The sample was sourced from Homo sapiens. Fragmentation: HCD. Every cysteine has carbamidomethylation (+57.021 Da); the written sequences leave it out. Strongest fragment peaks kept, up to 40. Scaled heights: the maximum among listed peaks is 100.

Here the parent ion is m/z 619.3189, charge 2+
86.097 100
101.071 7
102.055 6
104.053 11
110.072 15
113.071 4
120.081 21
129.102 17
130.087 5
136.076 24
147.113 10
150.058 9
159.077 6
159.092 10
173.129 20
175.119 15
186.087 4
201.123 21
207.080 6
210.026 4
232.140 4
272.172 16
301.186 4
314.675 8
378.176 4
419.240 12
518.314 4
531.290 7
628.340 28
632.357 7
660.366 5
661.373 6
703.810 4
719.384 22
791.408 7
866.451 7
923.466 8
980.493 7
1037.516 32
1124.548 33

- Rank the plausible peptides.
  ISGGGFSNVFPR - very high

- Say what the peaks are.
  imm L/I 86.097, y11 1124.548, y10 1037.516, y6 719.384, imm F 120.081, b2 201.123, a2 173.129, y2 272.172, y1 175.119, y3 419.240, y8 923.466, y9 980.493, y7 866.451, y5 632.357, y4 518.314